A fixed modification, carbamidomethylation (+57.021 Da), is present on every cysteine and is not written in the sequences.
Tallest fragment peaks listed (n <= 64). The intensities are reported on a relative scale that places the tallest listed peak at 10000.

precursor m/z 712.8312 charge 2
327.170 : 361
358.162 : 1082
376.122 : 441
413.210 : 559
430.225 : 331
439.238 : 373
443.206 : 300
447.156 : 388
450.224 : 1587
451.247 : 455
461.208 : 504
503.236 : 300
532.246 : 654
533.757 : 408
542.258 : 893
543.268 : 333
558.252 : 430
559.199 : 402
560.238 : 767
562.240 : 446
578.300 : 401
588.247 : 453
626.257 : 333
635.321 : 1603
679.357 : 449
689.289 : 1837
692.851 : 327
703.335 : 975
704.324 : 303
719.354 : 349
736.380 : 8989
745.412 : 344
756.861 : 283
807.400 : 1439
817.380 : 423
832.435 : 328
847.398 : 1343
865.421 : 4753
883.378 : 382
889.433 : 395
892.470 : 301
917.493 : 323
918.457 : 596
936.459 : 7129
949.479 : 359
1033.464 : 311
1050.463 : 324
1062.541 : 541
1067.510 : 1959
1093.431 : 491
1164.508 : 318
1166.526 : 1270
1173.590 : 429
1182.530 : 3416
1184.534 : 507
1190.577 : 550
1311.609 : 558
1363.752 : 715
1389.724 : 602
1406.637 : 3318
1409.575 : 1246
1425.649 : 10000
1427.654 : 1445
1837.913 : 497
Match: LEDMAEGTQFQR
Posterior probability: 0.99
PTMs: none
Chemical formula: C59H93N17O22S
Theoretical neutral mass: 1423.6402 Da
Mass error: +5.4 ppm
Share of listed intensity explained: 48%
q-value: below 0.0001
Neutral mass: 1423.648 Da
Identified fragments:
| m/z | ion |
|---|---|
| 736.380 | y6 |
| 936.459 | y8 |
| 865.421 | y7 |
| 1182.530 | y10 |
| 1067.510 | y9 |
| 689.289 | b6 |
| 847.398 | y7-H2O |
| 358.162 | b3 |
| 560.238 | b5 |
| 532.246 | a5 |
| 918.457 | y8-H2O |
| 679.357 | y5 |
| 376.122 | int. EDM |
| 578.300 | y4 |
| 447.156 | int. EDMA |
| 719.354 | y6-NH3 |
| 1050.463 | y9-NH3 |
| 1164.508 | y10-H2O |
| 704.324 | prec-NH3++ |

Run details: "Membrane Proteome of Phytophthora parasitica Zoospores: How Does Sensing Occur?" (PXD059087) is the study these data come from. Species: Phytophthora nicotianae. The proteins underwent trypsin digestion. The instrument in this experiment was timsTOF Pro.